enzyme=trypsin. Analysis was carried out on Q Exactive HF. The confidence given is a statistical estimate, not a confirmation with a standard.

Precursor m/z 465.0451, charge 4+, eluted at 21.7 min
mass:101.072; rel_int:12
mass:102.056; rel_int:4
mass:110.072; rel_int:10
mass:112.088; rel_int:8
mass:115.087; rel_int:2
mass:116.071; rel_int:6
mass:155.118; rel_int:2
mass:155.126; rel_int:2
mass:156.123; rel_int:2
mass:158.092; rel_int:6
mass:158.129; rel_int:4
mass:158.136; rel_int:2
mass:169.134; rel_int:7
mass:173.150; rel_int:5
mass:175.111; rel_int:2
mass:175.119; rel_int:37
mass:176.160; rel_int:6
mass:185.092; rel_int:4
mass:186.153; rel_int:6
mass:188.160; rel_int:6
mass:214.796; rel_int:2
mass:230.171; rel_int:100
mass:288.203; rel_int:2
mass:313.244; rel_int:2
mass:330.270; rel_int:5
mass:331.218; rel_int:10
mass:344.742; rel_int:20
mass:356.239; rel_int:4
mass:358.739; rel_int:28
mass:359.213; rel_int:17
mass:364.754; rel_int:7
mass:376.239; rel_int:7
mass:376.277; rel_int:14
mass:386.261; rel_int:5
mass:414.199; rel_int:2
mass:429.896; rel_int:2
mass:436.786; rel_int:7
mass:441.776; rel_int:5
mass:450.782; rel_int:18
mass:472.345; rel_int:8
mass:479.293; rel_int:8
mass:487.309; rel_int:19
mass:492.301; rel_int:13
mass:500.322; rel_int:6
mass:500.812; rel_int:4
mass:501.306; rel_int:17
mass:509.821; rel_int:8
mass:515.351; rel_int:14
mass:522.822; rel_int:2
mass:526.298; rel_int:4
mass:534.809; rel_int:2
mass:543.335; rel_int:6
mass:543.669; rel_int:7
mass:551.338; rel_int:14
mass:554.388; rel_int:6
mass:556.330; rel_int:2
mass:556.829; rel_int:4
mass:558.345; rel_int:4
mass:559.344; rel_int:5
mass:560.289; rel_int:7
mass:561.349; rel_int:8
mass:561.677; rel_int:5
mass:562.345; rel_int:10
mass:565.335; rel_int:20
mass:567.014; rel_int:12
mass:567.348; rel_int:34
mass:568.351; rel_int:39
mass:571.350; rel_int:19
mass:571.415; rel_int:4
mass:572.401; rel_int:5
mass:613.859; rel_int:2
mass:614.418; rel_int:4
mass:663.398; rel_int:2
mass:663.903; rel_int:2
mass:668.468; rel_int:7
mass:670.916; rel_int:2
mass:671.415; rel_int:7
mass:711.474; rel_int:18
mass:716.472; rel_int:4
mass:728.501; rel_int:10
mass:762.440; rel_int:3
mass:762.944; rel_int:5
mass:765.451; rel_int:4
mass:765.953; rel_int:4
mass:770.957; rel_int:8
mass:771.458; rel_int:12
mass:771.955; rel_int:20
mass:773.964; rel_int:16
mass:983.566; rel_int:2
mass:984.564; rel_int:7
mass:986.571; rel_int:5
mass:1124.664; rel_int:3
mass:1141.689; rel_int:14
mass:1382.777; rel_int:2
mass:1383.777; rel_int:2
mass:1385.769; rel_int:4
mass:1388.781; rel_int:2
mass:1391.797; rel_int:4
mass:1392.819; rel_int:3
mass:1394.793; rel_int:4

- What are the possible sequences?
  (tmt)-EK(tmt)PSTQPVK(tmt)R, 0.99

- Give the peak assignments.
  175.119: y1
728.501: y4
364.754: y4^2
522.822: y7^2
1141.689: y8
571.350: y8^2
500.322: y9^3
359.213: b1
716.472: b2
358.739: b2^2
450.782: b4^2
501.306: b5^2
565.335: b6^2
613.859: b7^2
663.398: b8^2
158.092: y1-NH3
515.351: y2-NH3
614.418: y3-NH3
711.474: y4-NH3
356.239: y4-NH3^2
1124.664: y8-NH3
562.345: y8-H2O^2
441.776: b4-H2O^2
492.301: b5-H2O^2
556.330: b6-H2O^2
331.218: a1
414.199: int. PSTQ
554.388: int. PVK(tmt)
101.072: imm Q
102.056: imm E
112.088: imm R-NH3
230.171: intact tag
663.903: b8^2 M+1

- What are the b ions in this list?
  b1, b2, b4, b5, b6, b7 and b8.

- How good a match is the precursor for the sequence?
  Calculated m/z: 465.0436; error: +3.3 ppm.

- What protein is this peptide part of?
  Dystrophin (Dmd, P11531), residues 2385 to 2394.